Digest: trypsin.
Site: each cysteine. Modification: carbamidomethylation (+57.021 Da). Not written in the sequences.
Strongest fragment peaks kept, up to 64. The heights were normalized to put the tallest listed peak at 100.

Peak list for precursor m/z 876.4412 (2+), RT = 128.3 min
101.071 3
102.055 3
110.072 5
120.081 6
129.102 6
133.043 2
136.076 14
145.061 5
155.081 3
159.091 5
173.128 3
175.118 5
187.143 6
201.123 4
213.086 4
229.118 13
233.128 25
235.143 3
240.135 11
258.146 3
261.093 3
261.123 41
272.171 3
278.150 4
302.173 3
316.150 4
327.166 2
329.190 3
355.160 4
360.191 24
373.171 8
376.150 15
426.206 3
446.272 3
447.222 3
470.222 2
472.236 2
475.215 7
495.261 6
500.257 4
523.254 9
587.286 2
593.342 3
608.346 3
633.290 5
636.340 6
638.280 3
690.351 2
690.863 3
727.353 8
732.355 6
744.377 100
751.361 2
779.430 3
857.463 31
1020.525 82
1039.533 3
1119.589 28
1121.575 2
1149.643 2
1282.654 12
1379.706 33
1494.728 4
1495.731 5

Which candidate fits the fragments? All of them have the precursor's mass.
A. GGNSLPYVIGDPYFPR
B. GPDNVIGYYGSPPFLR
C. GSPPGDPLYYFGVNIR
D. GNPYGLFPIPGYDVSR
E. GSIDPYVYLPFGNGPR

E = GSIDPYVYLPFGNGPR. b and y ions that find a matching peak: 2 for A, 2 for B, 2 for C, 1 for D and 18 for E.

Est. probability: 0.99
Fragment assignments: y7 744.377; y9 1020.525; int. PY 261.123; y12 1379.706; y8 857.463; y10 1119.589; int. PY-CO 233.128; int. PYV 360.191; int. DPY 376.150; Imm-Y 136.076; int. ID 229.118; y11 1282.654; b3-H2O 240.135; int. PYVY 523.254; y7-NH3 727.353; b4 373.171; int. DPYV 475.215; b7 732.355; Imm-F 120.081; int. PYVYL 636.340; b6 633.290; y1 175.118; y13 iso1 1495.731; b2 145.061; y5 500.257; int. DP 213.086; b4-H2O 355.160; int. SID 316.150; y13 1494.728; int. SI 201.123; y2 272.171; y3 329.190; b3 258.146; y4-NH3 426.206; int. SI-CO 173.128; int. GP 155.081; b5 470.222; y12++ 690.351